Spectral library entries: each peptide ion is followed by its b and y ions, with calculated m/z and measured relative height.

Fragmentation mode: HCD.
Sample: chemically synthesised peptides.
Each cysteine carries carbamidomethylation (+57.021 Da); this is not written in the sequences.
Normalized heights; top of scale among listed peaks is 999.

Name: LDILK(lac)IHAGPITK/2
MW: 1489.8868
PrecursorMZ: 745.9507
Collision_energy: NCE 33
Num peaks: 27
147.113 303 y(1)
229.118 548 b(2)
248.160 584 y(2)
342.202 902 b(3)
361.245 34 y(3)
362.211 37 y(7)++
455.286 214 b(4)
458.297 216 y(4)
515.319 651 y(5)
518.811 177 y(9)++
575.353 293 y(10)++
586.356 636 y(6)
631.895 178 y(11)++
655.403 284 b(5)
689.409 93 y(12)++
723.415 999 y(7)
768.487 92 b(6)
836.499 904 y(8)
905.545 114 b(7)
976.583 159 b(8)
1033.604 145 b(9)
1036.615 901 y(9)
1130.657 33 b(10)
1149.699 491 y(10)
1243.741 123 b(11)
1262.783 105 y(11)
1377.810 51 y(12)

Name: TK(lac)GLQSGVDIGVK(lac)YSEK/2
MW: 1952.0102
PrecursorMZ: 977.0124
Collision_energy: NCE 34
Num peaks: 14
147.113 145 y(1)
276.155 75 y(2)
302.171 654 b(2)
359.193 999 b(3)
363.187 284 y(3)
472.277 224 b(4)
526.251 295 y(4)
726.367 431 y(5)
826.430 122 y(15)++
882.457 346 y(7)
995.541 188 y(8)
1110.568 242 y(9)
1266.658 156 y(11)
1353.690 184 y(12)

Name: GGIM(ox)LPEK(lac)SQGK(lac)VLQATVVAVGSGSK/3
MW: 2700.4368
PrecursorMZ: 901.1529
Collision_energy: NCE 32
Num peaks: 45
115.050 37 b(2)
147.113 234 y(1)
228.134 421 b(3)
234.145 57 y(2)
291.166 281 y(3)
303.166 5 y(7)++
375.170 907 b(4)
378.198 220 y(4)
402.235 11 y(9)++
435.220 869 y(5)
452.759 13 y(10)++
488.254 819 b(5)
534.288 611 y(6)
552.306 102 y(12)++
585.307 89 b(6)
605.325 888 y(7)
658.383 6 y(14)++
693.850 124 b(12)++
704.394 999 y(8)
714.349 83 b(7)
743.385 32 b(13)++
758.441 17 y(15)++
803.462 619 y(9)
863.956 57 b(15)++
899.474 22 b(16)++
904.510 902 y(10)
914.465 448 b(8)
949.998 33 b(17)++
975.547 985 y(11)
999.532 83 b(18)++
1084.585 37 b(20)++
1103.605 887 y(12)
1107.602 107 y(21)++
1129.556 121 b(10)
1162.630 11 b(22)++
1186.577 104 b(11)
1206.146 27 b(23)++
1216.690 508 y(13)
1315.758 375 y(14)
1386.693 127 b(12)
1485.762 135 b(13)
1572.896 45 y(16)
1598.846 88 b(14)
1787.986 49 y(18)
1797.942 26 b(16)

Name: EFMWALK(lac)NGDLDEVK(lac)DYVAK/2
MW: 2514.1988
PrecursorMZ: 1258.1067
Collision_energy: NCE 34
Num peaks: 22
147.113 201 y(1)
218.150 436 y(2)
277.118 999 b(2)
317.218 286 y(3)
408.159 418 b(3)
480.282 475 y(4)
594.238 167 b(4)
595.309 406 y(5)
665.275 468 b(5)
778.359 165 b(6)
795.425 645 y(6)
894.493 282 y(7)
978.475 92 b(7)
1023.536 293 y(8)
1138.563 175 y(9)
1251.647 267 y(10)
1366.674 128 y(11)
1423.695 387 y(12)
1537.738 406 y(13)
1737.854 236 y(14)
1850.938 111 y(15)
1921.975 77 y(16)

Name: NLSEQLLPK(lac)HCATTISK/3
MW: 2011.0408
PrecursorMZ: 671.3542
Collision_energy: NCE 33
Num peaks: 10
147.113 279 y(1)
228.134 999 b(2)
234.145 652 y(2)
315.166 150 b(3)
347.229 146 y(3)
444.209 44 b(4)
448.277 117 y(4)
549.324 104 y(5)
620.361 124 y(6)
685.352 40 b(6)

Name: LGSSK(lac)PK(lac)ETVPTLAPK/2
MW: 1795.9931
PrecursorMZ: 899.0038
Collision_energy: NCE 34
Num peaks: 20
147.113 131 y(1)
171.113 103 b(2)
244.166 434 y(2)
258.145 86 b(3)
315.203 183 y(3)
345.177 20 b(4)
428.287 45 y(4)
529.334 21 y(5)
545.293 62 b(5)
578.335 20 y(10)++
626.387 612 y(6)
626.861 246 y(11)++
725.456 47 y(7)
726.919 48 y(12)++
826.503 107 y(8)
955.546 139 y(9)
971.504 26 b(8)
1155.662 90 y(10)
1252.715 999 y(11)
1452.831 32 y(12)

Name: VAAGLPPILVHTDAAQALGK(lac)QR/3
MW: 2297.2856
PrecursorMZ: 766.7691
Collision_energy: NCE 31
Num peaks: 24
171.113 248 b(2)
175.119 188 y(1)
242.150 221 b(3)
299.171 190 b(4)
303.178 46 y(2)
412.255 47 b(5)
472.270 131 y(8)++
560.315 373 y(4)
615.826 35 y(11)++
673.399 5 y(5)
684.355 135 y(12)++
744.436 74 y(6)
790.431 12 y(14)++
869.996 52 b(18)++
872.495 50 y(7)
895.500 116 y(16)++
943.532 32 y(8)
944.026 999 y(17)++
1062.594 14 b(21)++
1129.596 108 y(10)
1230.644 52 y(11)
1367.703 116 y(12)
1466.771 71 y(13)
1579.855 10 y(14)

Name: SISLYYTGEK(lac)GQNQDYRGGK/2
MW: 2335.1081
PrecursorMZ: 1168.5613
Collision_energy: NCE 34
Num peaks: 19
201.123 645 b(2)
261.156 89 y(3)
288.155 736 b(3)
401.239 191 b(4)
417.257 149 y(4)
564.303 107 b(5)
580.320 948 y(5)
661.826 111 y(11)++
695.347 210 y(6)
886.914 137 y(15)++
937.449 321 y(8)
1065.507 114 y(9)
1122.529 963 y(10)
1322.645 349 y(11)
1451.687 171 y(12)
1508.709 999 y(13)
1609.756 854 y(14)
1772.820 583 y(15)
1935.883 183 y(16)

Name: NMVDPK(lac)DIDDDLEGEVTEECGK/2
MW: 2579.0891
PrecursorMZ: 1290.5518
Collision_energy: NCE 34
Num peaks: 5
204.134 208 y(2)
246.091 999 b(2)
345.159 472 b(3)
460.186 171 b(4)
872.382 197 b(7)

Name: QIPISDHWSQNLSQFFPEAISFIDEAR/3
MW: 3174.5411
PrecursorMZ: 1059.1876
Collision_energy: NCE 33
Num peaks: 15
175.119 200 y(1)
242.150 155 b(2)
246.156 71 y(2)
375.199 162 y(3)
624.317 49 y(11)++
697.851 76 y(12)++
750.378 61 y(6)
837.410 192 y(7)
950.494 91 y(8)
1021.531 192 y(9)
1150.574 116 y(10)
1247.627 999 y(11)
1306.617 65 b(11)
1394.695 244 y(12)
1541.763 90 y(13)

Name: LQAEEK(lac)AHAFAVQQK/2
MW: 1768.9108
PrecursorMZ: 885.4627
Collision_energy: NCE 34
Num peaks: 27
147.113 353 y(1)
242.150 999 b(2)
275.171 328 y(2)
313.187 436 b(3)
403.230 263 y(3)
442.230 122 b(4)
502.298 231 y(4)
573.336 223 y(5)
634.817 105 b(11)++
720.404 443 y(6)
764.891 203 y(13)++
771.388 133 b(6)
791.441 346 y(7)
828.921 87 y(14)++
842.425 136 b(7)
928.500 631 y(8)
979.484 331 b(8)
999.537 465 y(9)
1050.521 399 b(9)
1197.590 351 b(10)
1199.653 225 y(10)
1268.627 381 b(11)
1328.696 233 y(11)
1367.695 382 b(12)
1457.738 237 y(12)
1495.754 185 b(13)
1528.775 368 y(13)

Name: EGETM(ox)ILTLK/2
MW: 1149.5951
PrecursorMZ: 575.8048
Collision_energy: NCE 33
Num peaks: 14
147.113 800 y(1)
187.071 248 b(2)
260.197 554 y(2)
316.114 782 b(3)
361.245 999 y(3)
367.728 36 y(6)++
418.252 124 y(7)++
474.329 757 y(4)
587.413 803 y(5)
677.281 28 b(6)
734.448 366 y(6)
835.496 337 y(7)
964.538 56 y(8)
1021.560 51 y(9)

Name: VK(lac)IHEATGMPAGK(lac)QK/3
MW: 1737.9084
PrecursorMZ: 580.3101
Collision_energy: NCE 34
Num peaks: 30
138.089 5 y(2)++
147.113 84 y(1)
275.171 69 y(2)
275.671 11 b(4)++
300.192 87 b(2)
302.177 8 y(5)++
340.192 95 b(5)++
350.703 661 y(6)++
375.711 39 b(6)++
413.276 39 b(3)
416.223 6 y(7)++
426.235 188 b(7)++
454.745 90 b(8)++
475.287 54 y(3)
532.309 323 y(4)
550.335 105 b(4)
603.346 434 y(5)
663.827 10 y(12)++
679.377 165 b(5)
700.399 999 y(6)
720.369 10 y(13)++
750.414 91 b(6)
831.439 23 y(7)
851.462 40 b(7)
888.461 54 y(8)
908.484 457 b(8)
989.508 22 y(9)
1039.524 116 b(9)
1060.546 14 y(10)
1189.588 11 y(11)

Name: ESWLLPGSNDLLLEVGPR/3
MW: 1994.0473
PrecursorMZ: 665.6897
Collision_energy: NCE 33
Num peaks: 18
175.119 187 y(1)
217.082 43 b(2)
272.172 105 y(2)
329.193 353 y(3)
403.161 213 b(3)
428.262 417 y(4)
516.245 182 b(4)
557.304 601 y(5)
629.329 103 b(5)
670.388 999 y(6)
683.870 356 y(13)++
783.472 715 y(7)
870.436 117 b(8)
896.556 222 y(8)
1011.583 81 y(9)
1212.658 66 y(11)
1269.680 136 y(12)
1366.733 40 y(13)